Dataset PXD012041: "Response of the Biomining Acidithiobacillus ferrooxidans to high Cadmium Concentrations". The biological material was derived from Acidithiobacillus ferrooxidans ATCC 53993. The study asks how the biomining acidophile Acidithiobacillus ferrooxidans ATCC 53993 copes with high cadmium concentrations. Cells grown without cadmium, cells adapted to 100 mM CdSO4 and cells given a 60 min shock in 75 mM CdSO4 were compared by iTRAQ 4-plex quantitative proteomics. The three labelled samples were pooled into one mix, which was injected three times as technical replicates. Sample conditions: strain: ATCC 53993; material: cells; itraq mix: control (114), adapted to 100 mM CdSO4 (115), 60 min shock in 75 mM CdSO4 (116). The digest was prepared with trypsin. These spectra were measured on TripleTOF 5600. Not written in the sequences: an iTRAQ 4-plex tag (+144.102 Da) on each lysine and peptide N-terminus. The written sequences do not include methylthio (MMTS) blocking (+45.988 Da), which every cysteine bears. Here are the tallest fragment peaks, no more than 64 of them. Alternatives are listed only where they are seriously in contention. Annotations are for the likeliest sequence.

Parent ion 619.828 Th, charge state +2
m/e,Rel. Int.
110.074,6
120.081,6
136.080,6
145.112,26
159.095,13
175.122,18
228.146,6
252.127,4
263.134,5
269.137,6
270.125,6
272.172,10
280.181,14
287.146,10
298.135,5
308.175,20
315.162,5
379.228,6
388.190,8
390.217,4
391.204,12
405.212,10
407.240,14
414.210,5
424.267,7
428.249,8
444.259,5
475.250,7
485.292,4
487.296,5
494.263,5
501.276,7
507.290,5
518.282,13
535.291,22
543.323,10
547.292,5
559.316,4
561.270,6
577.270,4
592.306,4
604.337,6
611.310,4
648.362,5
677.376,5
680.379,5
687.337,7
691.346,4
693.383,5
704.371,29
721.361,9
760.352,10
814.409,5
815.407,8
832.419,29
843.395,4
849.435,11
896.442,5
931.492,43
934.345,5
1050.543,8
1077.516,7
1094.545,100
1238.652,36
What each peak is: 175.12 = y1 | 280.18 = a1 | 308.18 = b1 | 388.19 = y3-17 | 405.21 = y3 | 407.24 = b2 | 414.21 = internal VQW | 501.28 = y4-17 | 518.28 = b3-17 | 535.29 = b3 | 687.34 = y5-17 | 704.37 = y5 | 814.41 = y6-18 | 815.41 = y6-17 | 832.42 = y6 | 931.49 = y7
Hits:
1. YVQWLTER, probability 99%
PTMs: only the fixed ones
Monoisotopic mass: 1237.6577 Da
Share of listed intensity explained: 36%
Bond coverage: 5 of 7
From protein: ADP-L-glycero-D-manno-heptose-6-epimerase (rfaD, A0A2W1KE46)
Position in protein: 320-327
Observed mass: 1237.641 Da
Order taken from the database: W4-L5, T6-E7